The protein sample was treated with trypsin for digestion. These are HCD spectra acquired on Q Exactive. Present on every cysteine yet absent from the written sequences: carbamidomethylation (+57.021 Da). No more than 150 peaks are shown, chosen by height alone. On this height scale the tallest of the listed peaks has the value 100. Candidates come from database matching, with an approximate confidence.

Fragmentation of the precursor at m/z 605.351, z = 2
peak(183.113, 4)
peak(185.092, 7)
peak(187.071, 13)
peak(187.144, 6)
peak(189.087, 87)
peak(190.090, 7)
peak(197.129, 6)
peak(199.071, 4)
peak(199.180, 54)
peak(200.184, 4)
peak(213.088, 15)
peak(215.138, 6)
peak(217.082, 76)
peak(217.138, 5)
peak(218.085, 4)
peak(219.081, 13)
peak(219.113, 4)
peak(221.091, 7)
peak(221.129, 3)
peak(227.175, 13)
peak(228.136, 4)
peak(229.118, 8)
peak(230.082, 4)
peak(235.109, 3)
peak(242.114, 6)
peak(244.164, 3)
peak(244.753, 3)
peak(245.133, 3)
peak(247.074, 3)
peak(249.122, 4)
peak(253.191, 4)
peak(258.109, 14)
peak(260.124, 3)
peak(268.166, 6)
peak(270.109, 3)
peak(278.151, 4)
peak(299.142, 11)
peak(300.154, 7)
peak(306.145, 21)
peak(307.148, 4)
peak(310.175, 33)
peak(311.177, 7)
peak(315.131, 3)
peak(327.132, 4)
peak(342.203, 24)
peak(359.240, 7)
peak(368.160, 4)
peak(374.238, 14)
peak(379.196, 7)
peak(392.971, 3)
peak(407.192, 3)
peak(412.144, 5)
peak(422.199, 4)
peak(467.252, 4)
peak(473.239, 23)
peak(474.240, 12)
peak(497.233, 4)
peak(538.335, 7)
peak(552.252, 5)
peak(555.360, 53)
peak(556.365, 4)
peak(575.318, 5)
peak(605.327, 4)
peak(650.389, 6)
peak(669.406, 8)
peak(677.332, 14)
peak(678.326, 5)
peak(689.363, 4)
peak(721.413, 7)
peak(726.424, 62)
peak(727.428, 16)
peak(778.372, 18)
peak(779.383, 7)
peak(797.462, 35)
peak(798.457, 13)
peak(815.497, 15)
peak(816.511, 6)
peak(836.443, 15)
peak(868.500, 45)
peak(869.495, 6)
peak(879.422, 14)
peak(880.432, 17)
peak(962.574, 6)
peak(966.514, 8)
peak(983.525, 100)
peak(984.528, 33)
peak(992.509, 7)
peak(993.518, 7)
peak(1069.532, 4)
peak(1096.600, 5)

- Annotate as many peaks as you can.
  359.240 (y3), 555.360 (y5), 669.406 (y6), 726.424 (y7), 797.462 (y8), 868.500 (y9), 983.525 (y10), 1096.600 (y11), 227.175 (b2), 342.203 (b3), 538.335 (y5-NH3), 199.180 (a2), 258.109 (internal DAA), 268.166 (internal PVA), 300.154 (internal LDA), 315.131 (internal DAAG), 200.184 (a2 iso1), 556.365 (y5 iso1), 727.428 (y7 iso1), 984.528 (y10 iso1)

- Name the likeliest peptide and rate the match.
  LLDAAGNPVALR 0.99
Looks chimeric with: SELTTGFYYK (2+), giving 217.082 (b2), 310.175 (y2), 473.239 (y3), 677.332 (y5), 778.372 (y6), 879.422 (y7), 992.509 (y8)